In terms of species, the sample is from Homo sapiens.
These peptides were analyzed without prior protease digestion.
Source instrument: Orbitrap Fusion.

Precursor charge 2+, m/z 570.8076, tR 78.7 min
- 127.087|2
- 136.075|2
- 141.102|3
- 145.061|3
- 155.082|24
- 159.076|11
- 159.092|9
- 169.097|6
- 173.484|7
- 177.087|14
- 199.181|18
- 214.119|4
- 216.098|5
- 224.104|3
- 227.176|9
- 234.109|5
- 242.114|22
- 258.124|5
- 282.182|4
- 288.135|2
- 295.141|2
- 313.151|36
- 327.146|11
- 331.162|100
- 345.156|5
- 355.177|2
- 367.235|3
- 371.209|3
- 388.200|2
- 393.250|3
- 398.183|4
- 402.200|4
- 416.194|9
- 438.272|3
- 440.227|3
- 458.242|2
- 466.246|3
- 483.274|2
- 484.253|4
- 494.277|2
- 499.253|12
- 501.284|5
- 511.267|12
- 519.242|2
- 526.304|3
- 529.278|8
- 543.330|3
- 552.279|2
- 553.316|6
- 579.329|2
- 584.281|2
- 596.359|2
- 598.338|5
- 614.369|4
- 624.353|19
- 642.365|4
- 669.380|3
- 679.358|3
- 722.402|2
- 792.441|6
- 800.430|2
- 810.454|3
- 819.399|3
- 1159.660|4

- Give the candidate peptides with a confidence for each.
  LLGTWAPAPGSA
Posterior probability: 0.99

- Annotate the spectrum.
  177.087 y2 | 234.109 y3 | 331.162 y4 | 402.200 y5 | 499.253 y6 | 227.176 b2 | 642.365 b6 | 810.454 b8 | 159.076 y2-18 | 216.098 y3-18 | 313.151 y4-18 | 552.279 y7-18 | 367.235 b4-18 | 553.316 b5-18 | 624.353 b6-18 | 792.441 b8-18 | 199.181 a2 | 614.369 a6 | 127.087 int. PG-28 | 141.102 int. AP-28 | 145.061 int. GS | 155.082 int. PG | 169.097 int. AP | 224.104 int. PGS-18 | 242.114 int. PGS | 258.124 int. WA | 288.135 int. TW | 327.146 int. GTW-18 | 345.156 int. GTW | 355.177 int. WAP | 416.194 int. GTWA | 458.242 int. LGTW | 159.092 imm W

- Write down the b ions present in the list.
  b2, b6 and b8.

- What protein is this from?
  Dolichyl-diphosphooligosaccharide--protein glycosyltransferase subunit 1 (RPN1, P04843), residues 13 to 24.

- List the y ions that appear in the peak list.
  y2, y3, y4, y5 and y6.